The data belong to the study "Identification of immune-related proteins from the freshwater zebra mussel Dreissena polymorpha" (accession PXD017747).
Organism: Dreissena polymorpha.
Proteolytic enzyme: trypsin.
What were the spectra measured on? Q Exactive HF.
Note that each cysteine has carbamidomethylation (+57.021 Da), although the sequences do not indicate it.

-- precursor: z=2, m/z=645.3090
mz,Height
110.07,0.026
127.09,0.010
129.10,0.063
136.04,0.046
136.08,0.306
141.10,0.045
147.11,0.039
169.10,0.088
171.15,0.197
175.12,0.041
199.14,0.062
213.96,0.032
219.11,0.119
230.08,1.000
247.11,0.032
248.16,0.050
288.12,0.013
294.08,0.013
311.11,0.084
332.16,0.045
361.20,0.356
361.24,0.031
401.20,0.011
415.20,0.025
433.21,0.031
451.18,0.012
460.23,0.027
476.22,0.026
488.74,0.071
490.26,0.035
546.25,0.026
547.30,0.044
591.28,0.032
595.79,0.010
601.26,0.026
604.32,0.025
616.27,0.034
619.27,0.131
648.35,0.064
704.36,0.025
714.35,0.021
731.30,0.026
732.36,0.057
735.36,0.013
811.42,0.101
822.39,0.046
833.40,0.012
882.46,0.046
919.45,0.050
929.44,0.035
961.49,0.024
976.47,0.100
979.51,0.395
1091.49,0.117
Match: YM[Oxidation]PAYTGEITK 99%
PTMs: oxidation on M2
Calculated mass: 1288.6009 Da
Error: +1.9 ppm
Intensity explained: 36%
Backbone bonds with an ion: 8 of 10
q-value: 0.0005
Source protein: Calponin-homology (CH) domain-containing protein (DPMN_010357, A0A9D4S1G5)
Position in protein: 151-161
Taxon: Dreissena polymorpha
Peak annotations: 979.51 y9 | 136.08 imm(Y) | 619.27 int(PAYTGE) | 811.42 y7 | 311.11 b2 | 648.35 y6 | 129.10 y1-H2O | 248.16 y2 | 882.46 y8 | 332.16 int(PAY) | 547.30 y5 | 147.11 y1 | 490.26 y9 2+ | 247.11 b2-CH4SO | 433.21 int(PAYT) | 361.24 y3 | 415.20 b4-CH4SO | 961.49 y9-H2O | 288.12 int(TGE) | 451.18 int(YTGE) | 401.20 int(TGEI)
Another precursor seems to contribute: VVDGPSMKDWR, charge 2, m/z 645.32; its peaks: 175.12 y1 | 199.14 b2 | 361.20 y2 | 476.22 y3 | 604.32 y4 | 735.36 y5 | 822.39 y6 | 919.45 y7 | 929.44 b9 | 976.47 y8 | 1091.49 y9